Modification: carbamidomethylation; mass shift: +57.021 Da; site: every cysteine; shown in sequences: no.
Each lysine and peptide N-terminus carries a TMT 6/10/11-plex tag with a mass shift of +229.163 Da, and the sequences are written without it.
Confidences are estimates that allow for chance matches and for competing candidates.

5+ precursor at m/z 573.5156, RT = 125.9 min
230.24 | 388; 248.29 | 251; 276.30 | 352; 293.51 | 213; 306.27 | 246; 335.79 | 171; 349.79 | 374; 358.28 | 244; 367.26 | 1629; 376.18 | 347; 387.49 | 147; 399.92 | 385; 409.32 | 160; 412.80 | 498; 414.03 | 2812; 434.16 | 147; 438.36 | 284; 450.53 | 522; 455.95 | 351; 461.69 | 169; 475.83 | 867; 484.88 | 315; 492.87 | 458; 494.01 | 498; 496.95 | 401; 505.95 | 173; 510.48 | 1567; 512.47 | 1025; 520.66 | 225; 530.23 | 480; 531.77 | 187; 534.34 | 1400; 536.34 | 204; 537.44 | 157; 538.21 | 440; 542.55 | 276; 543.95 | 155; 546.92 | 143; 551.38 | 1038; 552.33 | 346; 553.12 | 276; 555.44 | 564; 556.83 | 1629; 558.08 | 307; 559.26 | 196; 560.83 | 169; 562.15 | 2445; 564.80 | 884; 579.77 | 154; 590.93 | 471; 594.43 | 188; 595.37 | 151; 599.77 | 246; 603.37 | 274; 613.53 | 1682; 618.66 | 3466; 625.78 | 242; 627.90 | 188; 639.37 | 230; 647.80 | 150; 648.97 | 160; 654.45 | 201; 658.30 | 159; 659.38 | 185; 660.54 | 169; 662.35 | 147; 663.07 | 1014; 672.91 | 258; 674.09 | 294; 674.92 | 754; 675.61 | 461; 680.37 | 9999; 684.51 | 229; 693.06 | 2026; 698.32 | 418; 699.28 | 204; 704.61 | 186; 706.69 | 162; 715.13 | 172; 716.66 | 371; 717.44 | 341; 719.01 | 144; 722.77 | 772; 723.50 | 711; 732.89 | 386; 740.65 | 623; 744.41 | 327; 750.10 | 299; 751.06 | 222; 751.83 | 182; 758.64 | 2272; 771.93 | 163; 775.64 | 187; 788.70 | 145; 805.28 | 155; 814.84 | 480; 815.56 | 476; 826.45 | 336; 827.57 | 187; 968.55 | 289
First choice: HALFQPCDGEMIIVLHFHLK
Posterior probability: 0.99
Modifications: only the fixed ones | Chemical formula: C127[13C]8H209N31[15N]2O31S2 | Calculated monoisotopic mass: 2862.5443 Da | Intensity explained: 48% | Cleavages seen: 11 of 19 | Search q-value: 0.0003 | Protein match: FACT complex subunit SPT16 (SUPT16H, Q9Y5B9) | Protein positions: 706-725 | Organism: Homo sapiens | Precursor neutral mass: 2862.542 Da | Stretches of unproven order: P6-E10, L15-L19
Fragment matches:
mz,ion
367.26,b1
376.18,y1
414.03,b5^2+
438.36,b2
512.47,y6^2+
551.38,b3
552.33,b3 13C
562.15,y7^2+
618.66,y8^2+
680.37,y15^3+ or b4-H2O
693.06,b10^2+
698.32,b4
699.28,b4 13C
758.64,b11^2+
826.45,b5
827.57,b5 13C

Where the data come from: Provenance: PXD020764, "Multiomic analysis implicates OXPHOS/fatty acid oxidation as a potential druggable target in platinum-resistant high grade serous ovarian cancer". The analysed material came from Homo sapiens. Cell lysates digested, acetyl-lysine peptides enriched with an antibody, TMT-10plex labelled with a pooled bridge channel, analysed by LC-MS/MS on an Orbitrap Fusion. Experimental condition: material: cells; health: high grade serous ovarian cancer; extract: acetyl-lysine peptide enrichment (acetylome); multiplexed conditions: cell line pairs (platinum-sensitive and resistant), carboplatin 8 h, 24 h or vehicle, plus bridge channel. The proteins had been digested by trypsin. Instrument and fragmentation method: Orbitrap Fusion, CID. Fragments were measured at unit resolution, so match them within 0.5 m/z.